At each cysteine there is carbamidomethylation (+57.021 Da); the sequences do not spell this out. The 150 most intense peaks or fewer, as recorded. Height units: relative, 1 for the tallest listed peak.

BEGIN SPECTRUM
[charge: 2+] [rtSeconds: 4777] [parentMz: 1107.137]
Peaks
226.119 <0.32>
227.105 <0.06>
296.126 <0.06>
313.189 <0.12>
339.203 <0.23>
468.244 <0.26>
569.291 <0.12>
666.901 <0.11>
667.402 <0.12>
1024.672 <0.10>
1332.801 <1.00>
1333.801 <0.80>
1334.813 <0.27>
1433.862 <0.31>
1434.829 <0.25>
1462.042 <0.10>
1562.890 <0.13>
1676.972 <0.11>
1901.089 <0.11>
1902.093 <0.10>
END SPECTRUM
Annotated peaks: y10 (1024.672), y13 (1332.801), y13^2 (666.901), y14 (1433.862), y15 (1562.890), y18 (1901.089), b3 (313.189), int. PQ (226.119), int. LPQ (339.203), int. PQLE (468.244), int. PQLET (569.291), y13^2 M+1 (667.402), y13 M+1 (1333.801), y13 M+2 (1334.813), y18 M+1 (1902.093)
Leading candidate: QALPQLETPPNPSALLALLAR
Est. probability: 90%
Modified residues: none
Chemical formula: C100H169N27O29
Calculated mass: 2212.2580 Da
Share of listed intensity explained: 88%
Backbone bonds with an ion: 5 of 20
Source protein: Calmodulin-regulated spectrin-associated protein 3 (CAMSAP3, Q9P1Y5)
Observed mass: 2212.259 Da
Order taken from the database: Q1-L3, P4-L6, P9-N11, P12-R21

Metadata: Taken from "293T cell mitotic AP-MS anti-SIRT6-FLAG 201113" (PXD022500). The origin of the sample is Homo sapiens. Recorded for this sample: strain: HEK293T; material: cells; treatment: paclitaxel (mitotic arrest); time: mitosis; medium: DMEM with 10% fetal bovine serum; extract: anti-FLAG immunoprecipitation, in-gel digest. Protease: trypsin. Run on Q Exactive HF, fragmented with HCD.